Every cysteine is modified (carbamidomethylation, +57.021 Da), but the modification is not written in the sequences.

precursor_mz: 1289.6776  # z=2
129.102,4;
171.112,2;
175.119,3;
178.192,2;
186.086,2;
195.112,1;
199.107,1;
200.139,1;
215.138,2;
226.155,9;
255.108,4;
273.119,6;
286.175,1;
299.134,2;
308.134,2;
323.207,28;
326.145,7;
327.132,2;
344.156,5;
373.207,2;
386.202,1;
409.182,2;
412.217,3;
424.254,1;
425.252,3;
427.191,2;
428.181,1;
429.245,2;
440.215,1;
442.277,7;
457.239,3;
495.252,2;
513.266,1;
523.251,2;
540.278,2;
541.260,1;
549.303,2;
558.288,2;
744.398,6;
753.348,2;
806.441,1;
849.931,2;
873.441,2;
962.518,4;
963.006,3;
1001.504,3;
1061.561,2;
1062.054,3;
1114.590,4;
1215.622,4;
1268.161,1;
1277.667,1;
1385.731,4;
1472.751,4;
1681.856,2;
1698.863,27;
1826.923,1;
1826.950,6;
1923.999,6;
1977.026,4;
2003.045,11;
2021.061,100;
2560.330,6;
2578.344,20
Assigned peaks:
y1	175.119
y4	442.277
y7	744.398
y8	873.441
y9	1001.504
y10	1114.590
y11	1215.622
y13	1385.731
y14	1472.751
y16	1698.863
y16²⁺	849.931
y17	1826.950
y18	1923.999
y18²⁺	962.518
y19	2021.061
y20²⁺	1061.561
b2	186.086
b3	273.119
b4	344.156
b5	457.239
b6	558.288
y4-NH3	425.252
y16-NH3	1681.856
y19-H2O	2003.045
b3-H2O	255.108
b4-H2O	326.145
b4-NH3	327.132
b5-NH3	440.215
b6-H2O	540.278
b6-NH3	541.260
a5	429.245
parent	2578.344
internal GL	171.112
internal PP	195.112
internal TP	199.107
internal LT	215.138
internal PK	226.155
internal ALT	286.175
internal PPK	323.207
internal SALT	373.207
internal NSAL	386.202
internal TPPK	424.254
internal PPKPE	549.303
y20²⁺ iso1	1062.054
Interpretation: ANSALTPPKPESGLTLQESNTPGLR
Chance of being right: 99%
Other candidates: none close
Modifications: none | Elemental formula: C110H184N32O39 | Monoisotopic mass: 2577.3398 Da | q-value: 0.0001

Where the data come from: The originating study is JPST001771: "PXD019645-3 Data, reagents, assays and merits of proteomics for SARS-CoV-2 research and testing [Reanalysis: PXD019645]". Conditions of this sample: material: cells. Proteolysis was carried out with trypsin. The spectra were recorded on Orbitrap Fusion Lumos.